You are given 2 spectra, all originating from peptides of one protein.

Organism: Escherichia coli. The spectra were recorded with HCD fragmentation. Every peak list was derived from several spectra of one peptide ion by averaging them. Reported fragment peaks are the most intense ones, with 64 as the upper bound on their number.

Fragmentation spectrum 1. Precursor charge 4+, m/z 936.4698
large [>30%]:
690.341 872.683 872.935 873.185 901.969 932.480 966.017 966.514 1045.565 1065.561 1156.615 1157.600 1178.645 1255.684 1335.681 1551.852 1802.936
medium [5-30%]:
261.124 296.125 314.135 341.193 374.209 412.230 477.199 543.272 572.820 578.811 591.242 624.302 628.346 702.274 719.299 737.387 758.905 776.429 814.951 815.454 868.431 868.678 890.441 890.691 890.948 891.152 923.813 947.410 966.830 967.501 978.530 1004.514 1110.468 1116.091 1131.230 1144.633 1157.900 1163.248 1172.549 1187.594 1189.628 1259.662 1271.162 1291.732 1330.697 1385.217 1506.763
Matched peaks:
* 873.185 = y30^4 M+2
* 872.935 = y30^4 M+1
* 901.969 = y16^2
* 932.480 = y8
* 872.683 = y30^4
* 966.514 = y17^2 M+1
* 1802.936 = y16
* 1335.681 = y23^2
* 690.341 = y6
* 1045.565 = y9
* 966.017 = y17^2
* 890.948 = y31^4 M+2
* 1116.091 = y20^2
* 1163.248 = y30^3
* 314.135 = int. PSE
* 890.691 = y31^4 M+1
* 1271.162 = y22^2
* 1189.628 = y21^2
* 341.193 = y3
* 296.125 = int. PSE-H2O
* 1385.217 = y24^2
* 572.820 = y10^2
* 890.441 = y31^4
* 719.299 = int. PSEYNQ
* 477.199 = int. PSEY
* 1259.662 = y11
* 1330.697 = y12
* 412.230 = y4
* 1144.633 = y10
* 923.813 = y24^3
* 1004.514 = y26^3
* 543.272 = y5
* 591.242 = int. PSEYN
Candidates: {"LAAPSEYNQVEYFSNVKPDLFADVINKFMAHGK": 0.99}

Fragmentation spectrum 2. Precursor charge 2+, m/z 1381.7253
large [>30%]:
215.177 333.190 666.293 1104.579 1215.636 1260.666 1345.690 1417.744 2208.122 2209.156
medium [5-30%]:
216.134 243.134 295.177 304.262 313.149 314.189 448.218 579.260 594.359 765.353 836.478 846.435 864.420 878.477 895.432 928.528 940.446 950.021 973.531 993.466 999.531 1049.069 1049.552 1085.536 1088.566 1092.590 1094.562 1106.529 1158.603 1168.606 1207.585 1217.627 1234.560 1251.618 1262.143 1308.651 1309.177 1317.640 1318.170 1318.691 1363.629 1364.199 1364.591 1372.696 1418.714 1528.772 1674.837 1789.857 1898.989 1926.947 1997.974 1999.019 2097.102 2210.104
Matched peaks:
* 1260.666 = y22^2
* 666.293 = y5
* 333.190 = y2
* 1104.579 = y19^2
* 1417.744 = y12
* 1215.636 = b22^2
* 2209.156 = y19 M+1
* 1345.690 = b12
* 2208.122 = y19
* 1088.566 = b10
* 1372.696 = precursor-H2O^2
* 993.466 = y8
* 765.353 = y6
* 448.218 = y3
* 1674.837 = y14
* 1207.585 = y10
* 594.359 = int. PSKPLA
* 864.420 = y7
* 1926.947 = y16
* 579.260 = y4
* 973.531 = b9
* 1997.974 = y17
* 1217.627 = b11
* 2097.102 = b19
* 1789.857 = y15
* 1106.529 = y9
* 1049.069 = b19^2
* 243.134 = b2
* 1898.989 = b17
* 950.021 = b17^2
* 999.531 = b18^2
* 1251.618 = y22-H2O^2
* 1308.651 = b23^2
* 1168.606 = y20^2
* 846.435 = y7-H2O
* 1528.772 = y13-NH3
* 836.478 = b8
* 1092.590 = b20^2
* 895.432 = y15^2
* 216.134 = int. SK
Candidates: {"LEPSKPLAHDEKPITIEVVSMDWK": 0.99}

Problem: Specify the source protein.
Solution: Cytochrome bo(3) ubiquinol oxidase subunit 2 (cyoA, P0ABJ1).

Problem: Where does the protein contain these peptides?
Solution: LEPSKPLAHDEKPITIEVVSMDWK (114-137), LAAPSEYNQVEYFSNVKPDLFADVINKFMAHGK (254-286).

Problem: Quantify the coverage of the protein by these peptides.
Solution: The protein has 315 residues and they cover 57 of them (18%).